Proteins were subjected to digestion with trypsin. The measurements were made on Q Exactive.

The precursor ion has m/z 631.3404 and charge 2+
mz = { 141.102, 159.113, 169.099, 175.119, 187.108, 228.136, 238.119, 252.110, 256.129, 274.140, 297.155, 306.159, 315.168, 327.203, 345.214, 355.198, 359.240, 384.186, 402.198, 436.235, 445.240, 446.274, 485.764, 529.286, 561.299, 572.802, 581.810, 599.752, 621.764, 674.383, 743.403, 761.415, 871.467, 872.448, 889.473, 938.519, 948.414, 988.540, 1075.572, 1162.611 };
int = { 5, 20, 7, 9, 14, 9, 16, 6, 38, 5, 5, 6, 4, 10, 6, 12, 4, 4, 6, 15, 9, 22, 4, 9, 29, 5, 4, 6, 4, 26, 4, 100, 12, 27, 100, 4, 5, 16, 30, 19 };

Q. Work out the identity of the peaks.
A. 159.113 -> a(2); 169.099 -> b(2)-H2O; 175.119 -> y(1); 187.108 -> b(2); 228.136 -> VQ internal; 256.129 -> b(3)-H2O; 274.140 -> b(3); 297.155 -> SVQ-H2O internal; 315.168 -> SVQ internal; 355.198 -> b(4)-H2O; 359.240 -> y(3); 402.198 -> SSVQ internal; 436.235 -> y(8)-H2O++; 445.240 -> y(8)++; 446.274 -> y(4); 485.764 -> y(9)-H2O++; 529.286 -> y(10)-H2O++; 561.299 -> y(5); 572.802 -> y(11)-H2O++; 581.810 -> y(11)++; 674.383 -> y(6); 743.403 -> y(7)-H2O; 761.415 -> y(7); 871.467 -> y(8)-H2O; 872.448 -> y(8)-NH3; 889.473 -> y(8); 988.540 -> y(9); 1075.572 -> y(10); 1162.611 -> y(11)

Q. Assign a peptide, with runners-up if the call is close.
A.
#1 VSSVQSLDSALR, probability 99%

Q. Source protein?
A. Nucleolar protein (At1g63810, Q0WVM5), residues 589 to 600; it is shared, with other genes numbering 5.

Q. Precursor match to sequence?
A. The computed m/z is 631.3410; the error is therefore -0.9 ppm.